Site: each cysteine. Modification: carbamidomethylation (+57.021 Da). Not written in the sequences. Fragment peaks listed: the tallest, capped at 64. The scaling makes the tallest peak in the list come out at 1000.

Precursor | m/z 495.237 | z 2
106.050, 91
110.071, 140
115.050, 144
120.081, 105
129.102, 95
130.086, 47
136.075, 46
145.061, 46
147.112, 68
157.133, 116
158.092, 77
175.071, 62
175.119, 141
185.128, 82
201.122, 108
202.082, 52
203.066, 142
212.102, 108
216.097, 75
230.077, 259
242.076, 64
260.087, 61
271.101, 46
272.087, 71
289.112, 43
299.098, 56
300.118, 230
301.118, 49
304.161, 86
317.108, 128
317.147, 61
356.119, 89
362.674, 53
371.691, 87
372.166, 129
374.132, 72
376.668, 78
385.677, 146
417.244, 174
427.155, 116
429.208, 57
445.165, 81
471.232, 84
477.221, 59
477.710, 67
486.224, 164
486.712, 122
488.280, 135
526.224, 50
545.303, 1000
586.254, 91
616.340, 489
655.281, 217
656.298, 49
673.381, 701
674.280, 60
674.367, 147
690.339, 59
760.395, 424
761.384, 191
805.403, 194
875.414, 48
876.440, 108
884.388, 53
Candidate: GGDSGAGALER
ID confidence: 0.99
Elemental formula: C38H64N14O17; Calculated monoisotopic mass: 988.4574 Da; Share of listed intensity explained: 54%; Backbone bonds with an ion: 9 of 10; Neutral mass: 988.459 Da; Peptide ends: one end was not made by the enzyme; Residues the ladder does not order: none
Peaks accounted for:
b2	115.050
int(SG)	145.061
int(AL-CO)	157.133
y1-NH3	158.092
int(DS-CO)	175.071
y1	175.119
int(AL)	185.128
a3	202.082
int(DS)	203.066
int(SGA)	216.097
b3	230.077
int(GDS-H2O)	242.076
int(GDS)	260.087
a4	289.112
b4-H2O	299.098
y2	304.161
b4	317.108
b5-H2O	356.119
y8-H2O++	371.691
b5	374.132
y3	417.244
b6-H2O	427.155
y9-H2O++	429.208
b6	445.165
prec-H2O++	486.224
y4	488.280
y5	545.303
y6	616.340
y8	760.395
y9	875.414

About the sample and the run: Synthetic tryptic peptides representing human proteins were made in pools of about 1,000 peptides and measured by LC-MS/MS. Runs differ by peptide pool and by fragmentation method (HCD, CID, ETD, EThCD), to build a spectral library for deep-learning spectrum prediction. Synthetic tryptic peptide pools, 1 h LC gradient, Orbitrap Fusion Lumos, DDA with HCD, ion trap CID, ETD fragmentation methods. Sample details: run type: standard; material: synthetic tryptic peptide pool. Fragmentation: HCD. Material: synthetic peptides.